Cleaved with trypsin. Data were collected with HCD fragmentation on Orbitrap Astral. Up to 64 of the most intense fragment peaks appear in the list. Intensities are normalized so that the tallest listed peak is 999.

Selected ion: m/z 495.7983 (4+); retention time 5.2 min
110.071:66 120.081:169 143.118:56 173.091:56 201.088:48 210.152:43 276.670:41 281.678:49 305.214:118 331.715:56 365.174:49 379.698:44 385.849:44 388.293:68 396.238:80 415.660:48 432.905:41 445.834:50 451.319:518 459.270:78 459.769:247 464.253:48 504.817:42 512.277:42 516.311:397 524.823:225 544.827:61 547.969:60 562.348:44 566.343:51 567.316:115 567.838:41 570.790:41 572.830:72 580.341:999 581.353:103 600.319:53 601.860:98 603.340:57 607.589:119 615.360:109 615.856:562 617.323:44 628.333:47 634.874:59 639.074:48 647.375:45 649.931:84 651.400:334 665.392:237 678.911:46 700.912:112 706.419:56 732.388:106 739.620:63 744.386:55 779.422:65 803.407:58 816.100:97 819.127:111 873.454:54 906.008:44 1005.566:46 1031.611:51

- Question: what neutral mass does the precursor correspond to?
  1979.164 Da = 4 × (m/z − 1.00728).

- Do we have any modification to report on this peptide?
  Yes, list a TMTpro tag on the N-terminus and a TMTpro tag on K12.

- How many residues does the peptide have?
  The peptide has 12 residues.

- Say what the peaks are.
  580.341  b7^2
615.856  b8^2
451.319  y1
516.311  b6^2
651.400  y3
459.769  b5^2
665.392  b9^2
305.214  tag ion
700.912  b10^2
581.353  y8^2
173.091  AE-CO internal
1031.611  b6
281.678  y2-H2O^2
201.088  AE internal
562.348  y2-H2O

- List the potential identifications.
  (tmtpro)-RTQEVLQAVAEK(tmtpro), probability 99%

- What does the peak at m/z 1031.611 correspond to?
  You are looking at b6 at m/z 1031.611, which corresponds to the first 6 residues (RTQEVL), charge 1+.